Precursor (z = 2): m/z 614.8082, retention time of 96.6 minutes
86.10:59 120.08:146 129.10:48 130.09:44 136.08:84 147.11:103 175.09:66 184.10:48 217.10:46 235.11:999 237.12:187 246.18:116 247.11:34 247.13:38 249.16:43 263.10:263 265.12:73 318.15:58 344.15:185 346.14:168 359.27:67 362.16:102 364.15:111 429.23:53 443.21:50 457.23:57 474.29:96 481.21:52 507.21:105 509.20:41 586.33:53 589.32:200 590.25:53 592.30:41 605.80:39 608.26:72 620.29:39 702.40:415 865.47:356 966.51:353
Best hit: DFTYIDDIVK, 0.99
Mods: none
Elemental formula: C57H85N11O19
Monoisotopic mass: 1227.6023 Da
Precursor error: -0.4 ppm
Backbone bonds with an ion: 8 of 9
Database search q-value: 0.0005
Measured neutral mass: 1227.602 Da
Order not fixed by the main ion series: D1-F2
Interpreted peaks:
mz,ion
86.10,L/I immonium
120.08,F immonium
129.10,y1-H2O+
130.09,y1-NH3+
136.08,Y immonium
147.11,y1+
235.11,a2+
237.12,int(TY-CO)
246.18,y2+
247.11,int(TY-H2O)
263.10,b2+
265.12,int(TY)
344.15,int(IDD)
346.14,b3-H2O+
359.27,y3+
364.15,b3+
443.21,int(DDIV)
457.23,int(IDDI)
474.29,y4+
507.21,int(YIDD)
509.20,b4-H2O+
589.32,y5+
605.80,precursor-H2O++
702.40,y6+
865.47,y7+
966.51,y8+

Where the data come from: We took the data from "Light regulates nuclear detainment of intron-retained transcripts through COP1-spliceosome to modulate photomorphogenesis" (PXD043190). Taxonomy: Arabidopsis thaliana. Protein cleavage by trypsin. MS/MS on Orbitrap Fusion, fragmentation by HCD.